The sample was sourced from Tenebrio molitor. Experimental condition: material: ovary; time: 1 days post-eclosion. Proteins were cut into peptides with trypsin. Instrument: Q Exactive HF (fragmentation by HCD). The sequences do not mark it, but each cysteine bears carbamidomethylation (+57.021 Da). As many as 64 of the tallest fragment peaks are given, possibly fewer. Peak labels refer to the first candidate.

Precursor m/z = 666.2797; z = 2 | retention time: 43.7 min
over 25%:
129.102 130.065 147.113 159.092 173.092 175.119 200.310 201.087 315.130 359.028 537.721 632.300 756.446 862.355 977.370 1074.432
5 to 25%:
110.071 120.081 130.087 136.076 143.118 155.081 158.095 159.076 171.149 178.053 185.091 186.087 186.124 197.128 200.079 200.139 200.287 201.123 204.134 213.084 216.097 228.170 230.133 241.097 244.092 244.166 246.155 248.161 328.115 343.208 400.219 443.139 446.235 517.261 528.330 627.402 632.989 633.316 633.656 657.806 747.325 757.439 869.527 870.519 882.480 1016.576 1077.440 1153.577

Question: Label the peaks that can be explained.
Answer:
| m/z | ion |
|---|---|
| 175.119 | y1 |
| 246.155 | y2 |
| 446.235 | y4 |
| 632.300 | y6 |
| 747.325 | y7 |
| 862.355 | y8 |
| 977.370 | y9 |
| 1074.432 | y10 |
| 537.721 | y10^2+ |
| 328.115 | int. PDD |
| 443.139 | int. PDDD |
| 159.092 | imm W |

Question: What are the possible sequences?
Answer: WAPDDDGEAEAR, 0.99

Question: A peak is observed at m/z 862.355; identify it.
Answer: m/z 862.355 corresponds to y8, i.e. the last 8 residues (DDGEAEAR), charge 1+.

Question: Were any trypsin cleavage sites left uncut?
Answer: No missed sites.

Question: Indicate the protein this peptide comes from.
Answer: D1 protein (AD1, Q27019), residues 190 to 201; the same sequence is also encoded elsewhere (other genes: 4).